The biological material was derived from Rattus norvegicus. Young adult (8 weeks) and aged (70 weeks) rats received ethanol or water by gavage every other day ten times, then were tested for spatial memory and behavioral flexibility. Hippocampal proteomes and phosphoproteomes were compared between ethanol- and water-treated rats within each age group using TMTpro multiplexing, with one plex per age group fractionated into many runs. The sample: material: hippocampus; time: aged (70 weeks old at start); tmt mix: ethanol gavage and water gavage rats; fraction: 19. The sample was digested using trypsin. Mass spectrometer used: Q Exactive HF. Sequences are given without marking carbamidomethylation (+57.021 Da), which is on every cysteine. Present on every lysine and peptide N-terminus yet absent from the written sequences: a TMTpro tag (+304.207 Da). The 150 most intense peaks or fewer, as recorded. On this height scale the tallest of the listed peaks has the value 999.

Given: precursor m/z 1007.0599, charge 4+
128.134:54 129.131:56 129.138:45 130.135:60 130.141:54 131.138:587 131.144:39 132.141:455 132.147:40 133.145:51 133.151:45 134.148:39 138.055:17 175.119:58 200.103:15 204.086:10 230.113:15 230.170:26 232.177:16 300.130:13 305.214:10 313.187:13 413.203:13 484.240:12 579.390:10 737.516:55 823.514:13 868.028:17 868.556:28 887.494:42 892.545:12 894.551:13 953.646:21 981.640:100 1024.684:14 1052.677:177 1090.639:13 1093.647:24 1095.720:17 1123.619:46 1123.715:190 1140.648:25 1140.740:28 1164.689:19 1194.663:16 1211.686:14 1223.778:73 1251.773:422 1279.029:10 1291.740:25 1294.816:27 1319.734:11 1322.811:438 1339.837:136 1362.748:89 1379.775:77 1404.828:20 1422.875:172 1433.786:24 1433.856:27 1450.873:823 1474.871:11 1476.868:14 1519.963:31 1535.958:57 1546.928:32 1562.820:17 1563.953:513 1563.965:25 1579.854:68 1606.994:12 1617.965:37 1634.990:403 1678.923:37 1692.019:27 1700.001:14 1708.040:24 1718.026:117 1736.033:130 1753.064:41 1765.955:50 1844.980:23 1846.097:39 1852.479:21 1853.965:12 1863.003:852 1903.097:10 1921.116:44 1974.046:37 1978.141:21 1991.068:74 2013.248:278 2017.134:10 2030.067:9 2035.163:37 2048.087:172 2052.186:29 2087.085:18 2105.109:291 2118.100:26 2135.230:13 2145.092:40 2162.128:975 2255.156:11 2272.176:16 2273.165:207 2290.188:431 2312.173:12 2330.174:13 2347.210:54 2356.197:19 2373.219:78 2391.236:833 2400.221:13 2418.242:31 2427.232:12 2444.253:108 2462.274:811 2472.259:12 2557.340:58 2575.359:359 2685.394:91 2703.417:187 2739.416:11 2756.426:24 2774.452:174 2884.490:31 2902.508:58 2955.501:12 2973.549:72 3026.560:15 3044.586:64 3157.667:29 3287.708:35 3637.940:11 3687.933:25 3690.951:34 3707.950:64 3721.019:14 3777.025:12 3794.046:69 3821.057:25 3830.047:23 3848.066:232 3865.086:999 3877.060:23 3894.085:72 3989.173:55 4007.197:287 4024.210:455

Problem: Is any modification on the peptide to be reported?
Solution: None to report.

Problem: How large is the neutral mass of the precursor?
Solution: 4024.210 Da = 4 × (m/z − 1.00728).

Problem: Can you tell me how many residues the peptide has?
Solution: Residue count: 34.

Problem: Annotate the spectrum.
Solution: 175.119 y(1) +R, 887.494 y(8), 1140.648 y(10) +PR, 1211.686 y(11) +A, 1379.775 y(13) +PA, 1579.854 y(15) +EA, 1678.923 y(16) +V, 1765.955 y(17) +S, 1863.003 y(18) +P, 1991.068 y(19) +Q, 2048.087 y(20) +G, 2105.109 y(21) +G, 2162.128 y(22) +G, 2290.188 y(23) +Q, 2391.236 y(24) +T, 2462.274 y(25) +A, 2575.359 y(26) +L, 2703.417 y(27) +Q, 2774.452 y(28) +A, 2902.508 y(29) +Q, 2973.549 y(30) +A, 3044.586 y(31) +A, 3157.667 y(32) +L, 737.516 b(1) +K, 868.556 b(2) +M, 981.640 b(3) +L, 1052.677 b(4) +A, 1123.715 b(5) +A, 1251.773 b(6) +Q, 1322.811 b(7) +A, 1450.873 b(8) +Q, 1563.953 b(9) +L, 1634.990 b(10) +A, 1736.033 b(11) +T, 1921.116 b(13) +QG, 1978.141 b(14) +G, 2035.163 b(15) +G, 1123.619 y(10)-NH3, 1194.663 y(11)-NH3, 1362.748 y(13)-NH3, 1433.786 y(14)-NH3, 1562.820 y(15)-NH3, 1974.046 y(19)-NH3, 2030.067 y(20)-H2O, 2087.085 y(21)-H2O, 2145.092 y(22)-NH3, 2272.176 y(23)-H2O, 2273.165 y(23)-NH3, 2373.219 y(24)-H2O, 2444.253 y(25)-H2O, 2557.340 y(26)-H2O, 2685.394 y(27)-H2O, 2756.426 y(28)-H2O, 2884.490 y(29)-H2O, 3026.560 y(31)-H2O, 1546.928 b(9)-NH3, 1617.965 b(10)-NH3, 1718.026 b(11)-H2O, 1846.097 b(12)-H2O, 1903.097 b(13)-H2O, 2017.134 b(15)-H2O, 953.646 a(3), 1024.684 a(4), 1095.720 a(5), 1223.778 a(6), 1294.816 a(7), 1422.875 a(8), 1535.958 a(9), 1606.994 a(10), 1708.040 a(11), 200.103 int AQ, 230.113 int TQ, 300.130 int QGGG, 313.187 int AQL, 413.203 int PSVE, 484.240 int PSVEA, 305.214 tag ion, 128.134 reporter, 129.131 reporter, 129.138 reporter, 130.135 reporter, 130.141 reporter, 131.138 reporter, 131.144 reporter, 132.141 reporter, 132.147 reporter, 133.145 reporter, 133.151 reporter, 134.148 reporter

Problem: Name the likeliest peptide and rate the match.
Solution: KMLAAQAQLATQGGGQPSVEAPAAPRPTATQLTR (high)